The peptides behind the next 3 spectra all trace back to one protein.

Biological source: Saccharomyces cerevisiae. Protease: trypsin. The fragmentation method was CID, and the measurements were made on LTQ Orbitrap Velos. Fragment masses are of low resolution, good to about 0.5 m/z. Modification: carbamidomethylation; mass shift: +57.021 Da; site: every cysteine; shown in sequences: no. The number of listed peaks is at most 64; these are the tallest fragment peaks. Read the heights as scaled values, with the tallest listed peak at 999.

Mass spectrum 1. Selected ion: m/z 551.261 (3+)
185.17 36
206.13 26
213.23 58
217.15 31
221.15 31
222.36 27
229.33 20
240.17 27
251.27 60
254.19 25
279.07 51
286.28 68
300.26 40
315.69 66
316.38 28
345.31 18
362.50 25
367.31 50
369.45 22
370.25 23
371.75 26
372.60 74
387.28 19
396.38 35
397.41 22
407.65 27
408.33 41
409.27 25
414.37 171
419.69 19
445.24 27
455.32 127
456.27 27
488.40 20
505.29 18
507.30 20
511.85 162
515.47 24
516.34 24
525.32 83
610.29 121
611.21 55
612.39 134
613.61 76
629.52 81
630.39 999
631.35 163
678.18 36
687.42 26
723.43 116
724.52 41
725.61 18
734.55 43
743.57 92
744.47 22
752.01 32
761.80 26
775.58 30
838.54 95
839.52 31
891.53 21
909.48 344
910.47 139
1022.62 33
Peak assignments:
185.17  y1+ +R[Label:13C(6)15N(4)]
286.28  y2+ +T
414.37  y3+ +Q
630.39  y5+ +SE
743.57  y6+ +I
687.42  y12++
610.29  b5+
723.43  b6+ +L
838.54  b7+ +D
909.48  b8+ +A
455.32  b8++
1022.62  b9+ +I
511.85  b9++
734.55  b13++
396.38  y3-H2O+
525.32  y4-H2O+
612.39  y5-H2O+
251.27  a2+
611.21  b5+ isotope
631.35  y5+ isotope
724.52  b6+ isotope
744.47  y6+ isotope
839.52  b7+ isotope
910.47  b8+ isotope
Peptide: MFEMALDAISEQTR[Label:13C(6)15N(4)]
Estimated probability: 0.99

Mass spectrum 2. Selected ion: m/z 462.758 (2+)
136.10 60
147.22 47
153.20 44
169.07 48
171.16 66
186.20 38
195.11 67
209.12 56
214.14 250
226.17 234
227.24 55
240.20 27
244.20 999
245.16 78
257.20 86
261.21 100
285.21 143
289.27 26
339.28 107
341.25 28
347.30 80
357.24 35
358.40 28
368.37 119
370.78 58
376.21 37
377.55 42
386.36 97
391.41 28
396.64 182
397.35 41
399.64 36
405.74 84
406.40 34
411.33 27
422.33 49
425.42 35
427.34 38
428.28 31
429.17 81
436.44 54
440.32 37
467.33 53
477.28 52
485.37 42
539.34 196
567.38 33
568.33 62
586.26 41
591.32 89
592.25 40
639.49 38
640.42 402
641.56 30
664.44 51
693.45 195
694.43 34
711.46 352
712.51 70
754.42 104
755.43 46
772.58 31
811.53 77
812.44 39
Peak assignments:
153.20  y1+ +K[Label:13C(6)]
339.28  y3+ +GE
440.32  y4+ +T
539.34  y5+ +V
640.42  y6+ +T
711.46  y7+ +A
405.74  y8++ +V
214.14  b3+ +GGV
285.21  b4+ +A
386.36  b5+ +T
485.37  b6+ +V
772.58  b9+ +TGE
422.33  y4-H2O+
261.21  y5-H2O++
693.45  y7-H2O+
347.30  y7-H2O++
467.33  b6-H2O+
568.33  b7-H2O+
754.42  b9-H2O+
186.20  a3+
257.20  a4+
641.56  y6+ isotope
712.51  y7+ isotope
755.43  b9-H2O+ isotope
Peptide: GGVATVTGEK[Label:13C(6)]
Estimated probability: 0.99

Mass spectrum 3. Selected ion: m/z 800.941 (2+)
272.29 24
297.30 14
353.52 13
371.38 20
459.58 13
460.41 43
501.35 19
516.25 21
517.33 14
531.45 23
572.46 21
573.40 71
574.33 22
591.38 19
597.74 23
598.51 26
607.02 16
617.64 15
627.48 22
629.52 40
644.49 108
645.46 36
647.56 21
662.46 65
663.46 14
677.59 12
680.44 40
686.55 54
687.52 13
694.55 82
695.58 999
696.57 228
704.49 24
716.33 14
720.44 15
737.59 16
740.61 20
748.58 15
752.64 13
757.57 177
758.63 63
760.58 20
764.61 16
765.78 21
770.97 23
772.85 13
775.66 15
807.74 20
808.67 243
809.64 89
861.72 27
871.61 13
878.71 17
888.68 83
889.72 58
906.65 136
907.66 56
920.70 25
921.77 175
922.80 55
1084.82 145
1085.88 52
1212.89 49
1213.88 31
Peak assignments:
598.51  y5+
695.58  y6+ +P
808.67  y7+ +L
921.77  y8+ +L
1084.82  y9+ +Y
1212.89  y10+ +Q
765.78  y13++ +MSV
680.44  b6+
906.65  b8+ +LL
647.56  y11-H2O++
272.29  b3-H2O+
662.46  b6-H2O+
888.68  b8-H2O+
696.57  y6+ isotope
809.64  y7+ isotope
907.66  b8+ isotope
922.80  y8+ isotope
1085.88  y9+ isotope
1213.88  y10+ isotope
Peptide: AMSVQYLLPNSVIR[Label:13C(6)15N(4)]
Estimated probability: 0.99

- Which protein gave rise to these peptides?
  Nicotinamide/nicotinic acid mononucleotide adenylyltransferase 1 (NMA1, Q06178).

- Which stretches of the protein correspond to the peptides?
  MFEMALDAISEQTR (184-197), GGVATVTGEK (269-278), AMSVQYLLPNSVIR (365-378).

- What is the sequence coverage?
  Out of 401 residues, 38; that is 9%.